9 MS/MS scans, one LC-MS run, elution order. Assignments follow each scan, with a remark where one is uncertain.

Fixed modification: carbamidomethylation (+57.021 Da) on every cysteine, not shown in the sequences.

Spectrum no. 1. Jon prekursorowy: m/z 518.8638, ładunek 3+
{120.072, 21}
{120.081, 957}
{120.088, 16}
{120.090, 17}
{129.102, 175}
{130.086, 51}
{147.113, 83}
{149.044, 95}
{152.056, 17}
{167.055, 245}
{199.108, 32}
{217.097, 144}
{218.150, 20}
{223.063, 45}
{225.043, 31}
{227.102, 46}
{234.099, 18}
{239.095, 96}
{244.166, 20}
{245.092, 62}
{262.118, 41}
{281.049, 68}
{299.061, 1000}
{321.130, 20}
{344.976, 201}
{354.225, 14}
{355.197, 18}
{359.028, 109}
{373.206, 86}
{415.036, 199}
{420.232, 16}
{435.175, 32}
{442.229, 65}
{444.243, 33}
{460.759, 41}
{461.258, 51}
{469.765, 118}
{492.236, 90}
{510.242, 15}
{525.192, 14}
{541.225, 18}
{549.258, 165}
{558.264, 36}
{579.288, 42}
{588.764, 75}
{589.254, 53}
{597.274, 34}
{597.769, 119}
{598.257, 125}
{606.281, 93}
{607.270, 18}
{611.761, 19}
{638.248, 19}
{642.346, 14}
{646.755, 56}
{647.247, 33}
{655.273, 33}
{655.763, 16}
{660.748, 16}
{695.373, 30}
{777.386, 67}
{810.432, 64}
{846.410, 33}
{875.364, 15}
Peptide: FNGGHS[Phospho]PTHS[Phospho]PEK - 98%
Annotation: 120.081 (immonium F); 129.102 (y1-H2O); 130.086 (y1-NH3); 147.113 (y1); 245.092 (b2-NH3); 262.118 (b2); 355.197 (y3-H2O); 373.206 (y3); 442.229 (y4-H3PO4); 541.225 (y9-H3PO4 2+); 579.288 (y5-H3PO4); 655.273 (y12-H3PO4 2+); 777.386 (y7-H3PO4); 875.364 (y7)

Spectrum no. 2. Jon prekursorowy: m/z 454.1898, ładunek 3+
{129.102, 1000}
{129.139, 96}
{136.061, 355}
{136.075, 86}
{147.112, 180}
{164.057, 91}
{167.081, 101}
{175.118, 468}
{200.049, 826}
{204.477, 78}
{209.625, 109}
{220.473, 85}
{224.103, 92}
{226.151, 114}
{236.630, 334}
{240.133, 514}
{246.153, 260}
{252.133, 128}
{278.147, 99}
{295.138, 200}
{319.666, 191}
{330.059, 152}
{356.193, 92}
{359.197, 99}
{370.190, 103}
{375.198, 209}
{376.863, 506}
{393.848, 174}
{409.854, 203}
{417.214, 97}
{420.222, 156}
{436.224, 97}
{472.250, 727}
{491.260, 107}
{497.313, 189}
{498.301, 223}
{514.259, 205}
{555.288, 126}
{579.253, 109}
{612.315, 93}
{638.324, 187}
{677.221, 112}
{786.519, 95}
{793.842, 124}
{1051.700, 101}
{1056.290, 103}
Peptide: EKTPAT[Phospho]T[Phospho]PEAR - 50%; EKT[Phospho]PATT[Phospho]PEAR - 45%
Annotation, assuming the first: 175.118 (y1); 236.630 (y4 2+); 240.133 (b2-H2O); 246.153 (y2); 278.147 (y5-H3PO4 2+); 359.197 (b3); 375.198 (y3); 472.250 (y4); 555.288 (y5-H3PO4)

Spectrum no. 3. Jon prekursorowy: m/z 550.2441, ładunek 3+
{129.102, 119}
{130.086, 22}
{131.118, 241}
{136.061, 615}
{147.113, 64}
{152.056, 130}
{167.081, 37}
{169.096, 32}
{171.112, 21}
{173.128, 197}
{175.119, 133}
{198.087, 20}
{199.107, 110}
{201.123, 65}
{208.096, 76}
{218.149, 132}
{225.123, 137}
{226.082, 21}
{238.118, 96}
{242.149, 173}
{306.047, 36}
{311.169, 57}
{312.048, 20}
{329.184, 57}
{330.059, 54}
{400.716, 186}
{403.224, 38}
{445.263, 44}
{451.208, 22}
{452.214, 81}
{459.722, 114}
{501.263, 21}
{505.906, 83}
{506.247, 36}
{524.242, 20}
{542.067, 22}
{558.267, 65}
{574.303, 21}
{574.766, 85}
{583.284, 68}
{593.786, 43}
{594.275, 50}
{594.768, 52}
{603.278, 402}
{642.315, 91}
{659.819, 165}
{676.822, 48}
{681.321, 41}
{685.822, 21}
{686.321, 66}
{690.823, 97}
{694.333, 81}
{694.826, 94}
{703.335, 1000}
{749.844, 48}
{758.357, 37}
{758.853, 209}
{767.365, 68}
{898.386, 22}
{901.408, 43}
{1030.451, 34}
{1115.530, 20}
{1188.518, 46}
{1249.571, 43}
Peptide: TPS[Phospho]PAAEDAREPEAK - 90%
Annotation: 129.102 (y1-H2O); 130.086 (y1-NH3); 147.113 (y1); 171.112 (a2); 199.107 (b2); 201.123 (y2-NH3); 218.149 (y2); 329.184 (y3-H2O); 400.716 (y7 2+); 558.267 (y10 2+); 593.786 (y11 2+); 642.315 (y12 2+); 676.822 (y13-H3PO4 2+); 1115.530 (y10)

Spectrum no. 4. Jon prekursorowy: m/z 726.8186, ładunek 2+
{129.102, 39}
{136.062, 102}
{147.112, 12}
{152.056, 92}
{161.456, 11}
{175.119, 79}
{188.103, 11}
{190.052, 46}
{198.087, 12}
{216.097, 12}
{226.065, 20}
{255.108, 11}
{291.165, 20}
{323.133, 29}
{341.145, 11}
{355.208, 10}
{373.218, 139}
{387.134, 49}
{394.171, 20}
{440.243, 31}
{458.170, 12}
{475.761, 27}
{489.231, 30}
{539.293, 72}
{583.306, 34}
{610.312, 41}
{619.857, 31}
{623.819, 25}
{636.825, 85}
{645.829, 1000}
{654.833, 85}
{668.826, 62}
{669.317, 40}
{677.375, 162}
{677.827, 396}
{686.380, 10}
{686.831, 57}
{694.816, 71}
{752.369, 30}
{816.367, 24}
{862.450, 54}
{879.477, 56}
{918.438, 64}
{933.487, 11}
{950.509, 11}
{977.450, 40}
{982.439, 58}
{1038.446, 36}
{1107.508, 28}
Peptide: [Acetyl]-M[Oxidation]NTAPSRPS[Phospho]PTR - 99%
Annotation: 175.119 (y1); 190.052 (b1); 341.145 (b3-CH4SO); 355.208 (y3-H2O); 373.218 (y3); 387.134 (b3-H2O); 440.243 (y8-H3PO4 2+); 458.170 (b4-H2O); 475.761 (y9-H3PO4 2+); 489.231 (y8 2+); 539.293 (y5-H3PO4); 583.306 (y11-H3PO4 2+); 677.827 (parent-H3PO4 2+); 694.816 (parent-CH4SO 2+); 752.369 (b7-CH4SO); 816.367 (b7); 879.477 (y8-H3PO4); 950.509 (y9-H3PO4); 977.450 (y8); 982.439 (b9-H3PO4)

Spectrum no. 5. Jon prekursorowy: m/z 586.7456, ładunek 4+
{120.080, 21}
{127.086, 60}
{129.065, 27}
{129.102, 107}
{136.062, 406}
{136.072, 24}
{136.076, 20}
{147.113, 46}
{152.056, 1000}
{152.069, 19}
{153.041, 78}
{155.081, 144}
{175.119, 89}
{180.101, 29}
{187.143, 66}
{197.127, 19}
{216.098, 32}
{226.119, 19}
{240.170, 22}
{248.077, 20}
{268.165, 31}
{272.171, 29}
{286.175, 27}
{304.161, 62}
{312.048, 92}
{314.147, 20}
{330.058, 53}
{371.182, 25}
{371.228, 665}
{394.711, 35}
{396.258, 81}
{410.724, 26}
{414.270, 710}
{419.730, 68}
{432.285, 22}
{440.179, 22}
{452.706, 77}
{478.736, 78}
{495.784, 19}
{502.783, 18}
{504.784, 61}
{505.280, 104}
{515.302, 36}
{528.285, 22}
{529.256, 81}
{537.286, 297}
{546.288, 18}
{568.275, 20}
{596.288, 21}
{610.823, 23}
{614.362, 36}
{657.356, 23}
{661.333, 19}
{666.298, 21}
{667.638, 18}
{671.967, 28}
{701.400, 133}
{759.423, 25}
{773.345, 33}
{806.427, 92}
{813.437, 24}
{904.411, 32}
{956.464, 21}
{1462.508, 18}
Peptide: TNSS[Phospho]DSERS[Phospho]PDLGHSTQIPR - 30%; TNS[Phospho]SDSERS[Phospho]PDLGHSTQIPR - 25%; TNSSDS[Phospho]ERS[Phospho]PDLGHSTQIPR - 15%; TNS[Phospho]S[Phospho]DSERSPDLGHSTQIPR - 5%
Annotation, assuming the first: 175.119 (y1); 216.098 (b2); 272.171 (y2); 410.724 (y7-H2O 2+); 419.730 (y7 2+); 495.784 (y9-H2O 2+); 504.784 (y9 2+); 610.823 (y11 2+); 614.362 (y5); 701.400 (y6)

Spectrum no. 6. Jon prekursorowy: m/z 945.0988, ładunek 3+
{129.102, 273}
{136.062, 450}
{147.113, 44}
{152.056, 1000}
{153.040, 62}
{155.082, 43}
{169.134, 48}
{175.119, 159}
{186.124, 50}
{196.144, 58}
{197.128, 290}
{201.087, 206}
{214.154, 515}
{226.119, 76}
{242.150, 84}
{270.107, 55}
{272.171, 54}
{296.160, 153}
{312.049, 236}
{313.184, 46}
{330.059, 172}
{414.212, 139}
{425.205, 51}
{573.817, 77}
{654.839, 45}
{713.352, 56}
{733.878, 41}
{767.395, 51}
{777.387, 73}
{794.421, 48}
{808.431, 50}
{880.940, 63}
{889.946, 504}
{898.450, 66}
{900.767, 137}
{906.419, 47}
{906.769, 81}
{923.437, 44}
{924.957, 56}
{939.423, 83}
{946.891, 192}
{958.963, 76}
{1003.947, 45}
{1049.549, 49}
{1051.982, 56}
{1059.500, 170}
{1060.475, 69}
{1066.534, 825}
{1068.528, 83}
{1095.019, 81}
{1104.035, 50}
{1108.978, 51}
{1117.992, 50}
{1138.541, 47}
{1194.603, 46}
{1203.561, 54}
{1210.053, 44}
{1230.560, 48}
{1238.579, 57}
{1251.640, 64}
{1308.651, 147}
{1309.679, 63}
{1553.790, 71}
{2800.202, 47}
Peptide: QIAESANSSS[Phospho]PQSSAGGKPAMSYASALR - 45%; QIAESANS[Phospho]SSPQSSAGGKPAMSYASALR - 30%; QIAESANSS[Phospho]SPQSSAGGKPAMSYASALR - 15%
Annotation, assuming the first: 175.119 (y1); 186.124 (int(GK)); 201.087 (int(AE)); 214.154 (a2); 226.119 (int(PQ)); 242.150 (b2); 296.160 (b3-NH3); 313.184 (b3); 425.205 (b4-NH3); 654.839 (y13 2+); 733.878 (y15 2+); 767.395 (y7); 777.387 (y16 2+); 880.940 (y18-H2O 2+); 889.946 (y18 2+); 898.450 (y8); 939.423 (parent-NH3 3+); 1051.982 (y21-NH3 2+); 1060.475 (y21 2+); 1066.534 (y10); 1068.528 (y22-H3PO4 2+); 1104.035 (y23-H3PO4 2+); 1108.978 (y22-NH3 2+); 1251.640 (y12); 1308.651 (y13); 1553.790 (y16)

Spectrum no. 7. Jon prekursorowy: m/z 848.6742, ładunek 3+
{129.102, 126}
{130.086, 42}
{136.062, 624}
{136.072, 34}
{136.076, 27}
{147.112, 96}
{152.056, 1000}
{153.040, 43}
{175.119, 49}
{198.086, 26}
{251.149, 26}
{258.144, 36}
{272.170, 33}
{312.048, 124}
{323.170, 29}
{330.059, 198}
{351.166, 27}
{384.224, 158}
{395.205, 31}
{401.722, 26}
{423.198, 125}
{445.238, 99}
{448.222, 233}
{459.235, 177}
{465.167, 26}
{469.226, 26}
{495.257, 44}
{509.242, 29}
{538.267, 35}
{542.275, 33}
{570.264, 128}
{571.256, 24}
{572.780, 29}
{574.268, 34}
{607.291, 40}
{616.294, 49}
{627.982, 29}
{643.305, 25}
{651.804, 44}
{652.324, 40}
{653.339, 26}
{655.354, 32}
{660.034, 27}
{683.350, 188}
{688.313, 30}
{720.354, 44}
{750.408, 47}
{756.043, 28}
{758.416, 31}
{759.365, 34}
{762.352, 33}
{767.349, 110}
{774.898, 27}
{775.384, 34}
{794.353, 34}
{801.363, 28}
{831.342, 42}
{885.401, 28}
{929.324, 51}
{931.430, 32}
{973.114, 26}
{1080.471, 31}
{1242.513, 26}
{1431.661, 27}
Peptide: DGLHFLPHASS[Phospho]SAQSPCGS[Phospho]PGM[Oxidation]K - 75%; DGLHFLPHAS[Phospho]SSAQSPCGS[Phospho]PGM[Oxidation]K - 10%; DGLHFLPHASSS[Phospho]AQSPCGS[Phospho]PGM[Oxidation]K - 5%
Annotation, assuming the first: 129.102 (y1-H2O); 130.086 (y1-NH3); 147.112 (y1); 258.144 (a3); 351.166 (y3); 384.224 (y4-CH4SO); 395.205 (a4); 423.198 (b4); 448.222 (y4); 459.235 (b8 2+); 465.167 (y8 2+); 538.267 (b10 2+); 570.264 (b5); 572.780 (b11-H3PO4 2+); 574.268 (y6-H3PO4); 616.294 (b12-H3PO4 2+); 651.804 (b13-H3PO4 2+); 655.354 (a6); 683.350 (b6); 759.365 (b15-H3PO4 2+); 831.342 (y8-H3PO4); 929.324 (y8); 1242.513 (b11)

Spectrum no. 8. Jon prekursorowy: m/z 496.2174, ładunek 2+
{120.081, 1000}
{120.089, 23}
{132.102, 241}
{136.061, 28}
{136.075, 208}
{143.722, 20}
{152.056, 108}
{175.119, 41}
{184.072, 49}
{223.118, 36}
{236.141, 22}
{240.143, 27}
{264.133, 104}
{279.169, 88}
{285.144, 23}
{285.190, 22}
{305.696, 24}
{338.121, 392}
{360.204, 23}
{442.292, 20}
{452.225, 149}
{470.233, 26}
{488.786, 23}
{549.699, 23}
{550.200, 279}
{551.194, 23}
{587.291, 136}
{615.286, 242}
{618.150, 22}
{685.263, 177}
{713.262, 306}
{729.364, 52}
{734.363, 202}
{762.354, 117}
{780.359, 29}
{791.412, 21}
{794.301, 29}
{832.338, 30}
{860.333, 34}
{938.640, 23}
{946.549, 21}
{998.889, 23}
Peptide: RT[Phospho]PDYFL - 99%
Annotation: 120.081 (immonium F); 132.102 (y1); 136.075 (immonium Y); 240.143 (b2-H3PO4); 279.169 (y2); 338.121 (b2); 452.225 (b4-H3PO4); 550.200 (b4); 615.286 (b5-H3PO4); 713.262 (b5); 762.354 (b6-H3PO4); 832.338 (a6); 860.333 (b6)

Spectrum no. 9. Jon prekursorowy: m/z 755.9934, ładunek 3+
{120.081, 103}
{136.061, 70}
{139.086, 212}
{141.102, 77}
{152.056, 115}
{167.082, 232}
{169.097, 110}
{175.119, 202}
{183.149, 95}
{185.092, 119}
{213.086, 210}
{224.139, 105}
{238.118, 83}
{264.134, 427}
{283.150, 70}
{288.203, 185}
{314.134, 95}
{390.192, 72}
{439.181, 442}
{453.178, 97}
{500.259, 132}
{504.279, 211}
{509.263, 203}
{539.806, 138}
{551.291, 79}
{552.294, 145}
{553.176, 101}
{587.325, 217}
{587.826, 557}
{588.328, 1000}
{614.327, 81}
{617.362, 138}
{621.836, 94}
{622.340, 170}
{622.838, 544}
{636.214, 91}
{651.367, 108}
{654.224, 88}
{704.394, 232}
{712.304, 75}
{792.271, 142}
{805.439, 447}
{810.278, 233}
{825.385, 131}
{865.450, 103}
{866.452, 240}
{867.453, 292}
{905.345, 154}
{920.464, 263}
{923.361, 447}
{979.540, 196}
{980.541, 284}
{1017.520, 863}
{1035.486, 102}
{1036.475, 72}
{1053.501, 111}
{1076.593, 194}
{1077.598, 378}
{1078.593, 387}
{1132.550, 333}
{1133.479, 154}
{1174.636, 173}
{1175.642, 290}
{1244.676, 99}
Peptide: RGS[Phospho]GDTS[Phospho]SLIDPDTSLSELR - 45%; RGS[Phospho]GDTSS[Phospho]LIDPDTSLSELR - 45%
Annotation, assuming the first: 175.119 (y1); 283.150 (b3-H3PO4); 288.203 (y2); 314.134 (int(PDT)); 500.259 (y9-H2O 2+); 504.279 (y4); 509.263 (y9 2+); 553.176 (b5); 617.362 (y5); 636.214 (b6-H2O); 654.224 (b6); 704.394 (y6); 805.439 (y7); 810.278 (b8-H3PO4); 920.464 (y8); 923.361 (b9-H3PO4); 1017.520 (y9); 1132.550 (y10); 1133.479 (parent 2+)

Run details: organism=Homo sapiens. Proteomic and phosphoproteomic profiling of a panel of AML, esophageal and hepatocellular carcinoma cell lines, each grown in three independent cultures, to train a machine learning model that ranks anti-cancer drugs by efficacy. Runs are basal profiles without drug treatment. Experimental condition: material: cancer cell line. Digestion: trypsin. Setup: Q Exactive Plus, HCD.